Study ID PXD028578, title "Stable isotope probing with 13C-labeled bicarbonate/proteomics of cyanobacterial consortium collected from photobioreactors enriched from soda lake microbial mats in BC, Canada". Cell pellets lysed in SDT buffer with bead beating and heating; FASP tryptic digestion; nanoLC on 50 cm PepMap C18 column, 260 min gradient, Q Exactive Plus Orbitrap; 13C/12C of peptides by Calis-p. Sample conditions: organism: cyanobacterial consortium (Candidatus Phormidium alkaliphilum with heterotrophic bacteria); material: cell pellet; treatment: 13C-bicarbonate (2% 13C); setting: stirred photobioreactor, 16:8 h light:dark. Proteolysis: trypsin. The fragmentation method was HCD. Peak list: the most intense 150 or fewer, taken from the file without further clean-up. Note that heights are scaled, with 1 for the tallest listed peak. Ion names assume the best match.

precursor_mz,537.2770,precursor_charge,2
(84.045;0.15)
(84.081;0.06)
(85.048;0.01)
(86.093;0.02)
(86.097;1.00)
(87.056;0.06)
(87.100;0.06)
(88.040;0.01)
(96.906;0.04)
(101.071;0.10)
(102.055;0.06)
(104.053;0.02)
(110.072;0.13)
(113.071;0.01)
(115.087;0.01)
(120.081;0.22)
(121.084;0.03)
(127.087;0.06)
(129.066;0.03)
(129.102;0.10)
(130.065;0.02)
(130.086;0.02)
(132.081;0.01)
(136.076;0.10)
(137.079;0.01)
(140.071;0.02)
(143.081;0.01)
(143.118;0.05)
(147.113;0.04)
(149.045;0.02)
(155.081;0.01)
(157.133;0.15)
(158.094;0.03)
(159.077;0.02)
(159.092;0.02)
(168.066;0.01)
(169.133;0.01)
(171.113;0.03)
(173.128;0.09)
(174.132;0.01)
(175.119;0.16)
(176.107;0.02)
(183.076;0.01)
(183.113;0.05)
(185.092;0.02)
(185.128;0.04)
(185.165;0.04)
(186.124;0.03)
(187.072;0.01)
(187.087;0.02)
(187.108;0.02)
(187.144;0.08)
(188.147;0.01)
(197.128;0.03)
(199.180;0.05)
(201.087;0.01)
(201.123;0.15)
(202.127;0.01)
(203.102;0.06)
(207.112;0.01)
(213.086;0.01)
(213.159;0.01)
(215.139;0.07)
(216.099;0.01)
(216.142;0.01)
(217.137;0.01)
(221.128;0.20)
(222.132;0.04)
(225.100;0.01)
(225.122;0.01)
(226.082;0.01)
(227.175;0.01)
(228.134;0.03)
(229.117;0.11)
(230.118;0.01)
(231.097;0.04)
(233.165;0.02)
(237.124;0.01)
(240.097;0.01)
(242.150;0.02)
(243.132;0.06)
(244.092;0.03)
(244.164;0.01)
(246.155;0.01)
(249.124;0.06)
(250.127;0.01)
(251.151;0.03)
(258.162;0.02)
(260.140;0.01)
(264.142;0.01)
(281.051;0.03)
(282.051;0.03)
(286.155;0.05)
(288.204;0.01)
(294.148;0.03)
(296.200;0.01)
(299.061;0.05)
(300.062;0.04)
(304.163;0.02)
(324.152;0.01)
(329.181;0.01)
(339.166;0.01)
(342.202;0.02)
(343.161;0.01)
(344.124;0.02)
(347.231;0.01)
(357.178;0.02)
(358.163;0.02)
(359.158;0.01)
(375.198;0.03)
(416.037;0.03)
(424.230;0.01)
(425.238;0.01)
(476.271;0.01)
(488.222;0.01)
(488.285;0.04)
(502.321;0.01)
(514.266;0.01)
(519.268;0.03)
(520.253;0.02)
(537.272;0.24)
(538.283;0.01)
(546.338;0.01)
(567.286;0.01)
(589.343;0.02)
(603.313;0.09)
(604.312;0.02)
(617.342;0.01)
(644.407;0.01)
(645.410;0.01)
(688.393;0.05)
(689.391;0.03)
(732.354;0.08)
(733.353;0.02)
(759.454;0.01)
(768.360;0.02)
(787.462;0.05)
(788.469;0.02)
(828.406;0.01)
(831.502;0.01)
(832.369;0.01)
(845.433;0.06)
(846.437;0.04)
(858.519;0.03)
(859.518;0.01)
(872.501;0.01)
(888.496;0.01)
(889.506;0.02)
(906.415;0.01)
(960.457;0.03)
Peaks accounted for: 84.045 immonium E-H2O, 85.048 immonium E-H2O 13C, 86.097 immonium L/I, 87.100 immonium L/I 13C, 88.040 immonium D, 102.055 immonium E, 158.094 y1-NH3, 175.119 y1, 201.123 a2, 202.127 a2 13C, 229.117 b2, 230.118 b2 13C, 286.155 y2-H2O, 304.163 y2, 342.202 b3, 358.163 y6-NH3++, 375.198 y3, 488.285 y4, 603.313 y5, 604.312 y5 13C, 732.354 y6, 733.353 y6 13C, 828.406 y7-NH3, 845.433 y7, 846.437 y7 13C, 960.457 y8
Putative IDs:
1. LDLEDLAER (99%)
Formula: C45H76N12O18; Theoretical neutral mass: 1072.5401 Da; Mass error: -0.6 ppm; Share of listed intensity explained: 37%; Bonds covered: 8 of 8; Precursor neutral mass: 1072.539 Da